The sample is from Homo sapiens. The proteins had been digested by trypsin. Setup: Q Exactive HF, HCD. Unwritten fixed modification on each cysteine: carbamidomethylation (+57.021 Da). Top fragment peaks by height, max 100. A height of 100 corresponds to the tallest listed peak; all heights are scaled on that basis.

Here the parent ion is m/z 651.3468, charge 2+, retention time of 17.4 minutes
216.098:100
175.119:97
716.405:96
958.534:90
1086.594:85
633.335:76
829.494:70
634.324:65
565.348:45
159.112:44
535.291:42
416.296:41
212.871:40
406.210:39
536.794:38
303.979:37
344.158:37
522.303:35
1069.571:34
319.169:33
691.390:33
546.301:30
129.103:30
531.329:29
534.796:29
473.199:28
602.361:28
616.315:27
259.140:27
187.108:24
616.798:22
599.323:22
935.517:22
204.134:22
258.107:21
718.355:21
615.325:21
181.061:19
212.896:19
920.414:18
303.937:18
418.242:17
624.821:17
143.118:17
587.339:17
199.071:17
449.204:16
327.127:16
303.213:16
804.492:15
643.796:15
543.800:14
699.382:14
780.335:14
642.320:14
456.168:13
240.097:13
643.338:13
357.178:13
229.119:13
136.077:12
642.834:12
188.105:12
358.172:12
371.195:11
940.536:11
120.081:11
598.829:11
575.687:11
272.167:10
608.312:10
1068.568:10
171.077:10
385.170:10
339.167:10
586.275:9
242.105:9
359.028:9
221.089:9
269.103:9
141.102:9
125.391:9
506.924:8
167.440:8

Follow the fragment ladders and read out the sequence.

Neutral mass 1300.679 Da (precursor m/z 651.3468, 2+).

For the y series, read from the C-terminus and start from water plus a proton (19.018):
y1 175.119: +156.101 = R
y2 303.213: +128.094 = K
y3 416.296: +113.083 = L/I
y4 531.329: +115.033 = D
y5 602.361: +71.032 = A
y6 716.405: +114.044 = N
y7 829.494: +113.089 = L/I
y8 958.534: +129.040 = E
y9 1086.594: +128.060 = Q
Subtract the last y ion from the whole peptide (MH+): 215.09 = a gap that may be N + T, or Q + S (this step gives no order)

The b ions, taken from the N-terminus, build up from a proton (1.007):
b2 216.098: +215.091 = a gap that may be N + T, or Q + S (this step gives no order)
b3 344.158: +128.060 = Q
b4 473.199: +129.041 = E
b5 586.275: +113.076 = L/I

Partial sequence: {215.091}QELNADLKR. Mass does not tell L from I, so L stands for either.

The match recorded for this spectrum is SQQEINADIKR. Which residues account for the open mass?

215.091 Da is SQ, whose residues add up to 215.091.
Total: 1300.674 Da calculated, 1300.679 Da from the precursor.

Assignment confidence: 99%
Fragment matches: [(175.119, "y1"), (188.105, "a2"), (199.071, "b2-17"), (216.098, "b2"), (229.119, "int(DI)"), (240.097, "int(QE-18)"), (258.107, "int(QE)"), (303.213, "y2"), (327.127, "b3-17"), (339.167, "int(EIN-18)"), (344.158, "b3"), (357.178, "int(EIN)"), (371.195, "int(QEI)"), (416.296, "y3"), (456.168, "b4-17"), (473.199, "b4"), (531.329, "y4"), (534.796, "y9-18^2+"), (535.291, "y9-17^2+"), (543.800, "y9^2+"), (586.275, "b5"), (598.829, "y10-18^2+"), (599.323, "y10-17^2+"), (602.361, "y5"), (642.834, "prec-17^2+"), (643.338, "prec-17^2+ isotope"), (699.382, "y6-17"), (716.405, "y6"), (829.494, "y7"), (940.536, "y8-18"), (958.534, "y8"), (1068.568, "y9-18"), (1069.571, "y9-17"), (1086.594, "y9")]